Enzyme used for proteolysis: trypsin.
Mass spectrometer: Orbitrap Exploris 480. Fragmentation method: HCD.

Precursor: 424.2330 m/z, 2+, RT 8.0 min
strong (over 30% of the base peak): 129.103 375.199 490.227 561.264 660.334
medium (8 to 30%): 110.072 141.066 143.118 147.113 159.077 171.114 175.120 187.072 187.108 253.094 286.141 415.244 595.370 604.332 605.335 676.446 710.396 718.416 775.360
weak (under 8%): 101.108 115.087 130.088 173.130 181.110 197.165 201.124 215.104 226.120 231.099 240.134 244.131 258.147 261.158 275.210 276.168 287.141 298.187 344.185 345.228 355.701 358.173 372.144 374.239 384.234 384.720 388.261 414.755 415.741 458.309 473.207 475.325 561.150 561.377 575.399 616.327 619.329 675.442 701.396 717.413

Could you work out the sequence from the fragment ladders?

The precursor ion at m/z 424.2330 carries charge 2+, so its neutral mass is 846.451 Da.

We read the y series from the C-terminus, starting from water plus a proton (19.018):
y1 175.120: +156.102 = R
y3 345.228: +170.108 = tentatively A + V, or G + L/I, order unknown
y4 458.309: +113.081 = L/I
y5 595.370: +137.061 = H
y6 710.396: +115.026 = D
Remainder from the last y ion to MH+: 137.06 = H

b ladder from the N-terminus, baseline proton = 1.007:
b2 253.094: +252.087 = tentatively D + H, order unknown
b(n) 616.327: +363.233 = an open gap
From the final b ion to the whole peptide (MH+ minus water): 213.12 = tentatively G + R, or N + V, order unknown

Joining the ladders at b 616.327 and y 345.228: 113.09 = L/I
Joining the ladders at b 616.327 and y 175.120: 57.02 = G

Matched to HDHILGR, 846.446 Da calc. Caveat: nothing in these steps tells L from I.

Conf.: firm
Ion assignments:
- y(1), 175.120
- y(3), 345.228
- y(4), 458.309
- y(5), 595.370
- y(5)++, 298.187
- y(6), 710.396
- y(6)++, 355.701
- b(2), 253.094
- b(5), 616.327
- b(3)-H2O, 372.144
- imm. H, 110.072
Likely co-fragmented peptide: ADVADAER (2+, m/z 423.70): b(2) 187.072, b(3) 286.141, y(3) 375.199, y(4) 490.227, y(5) 561.264, y(6) 660.334, y(7) 775.360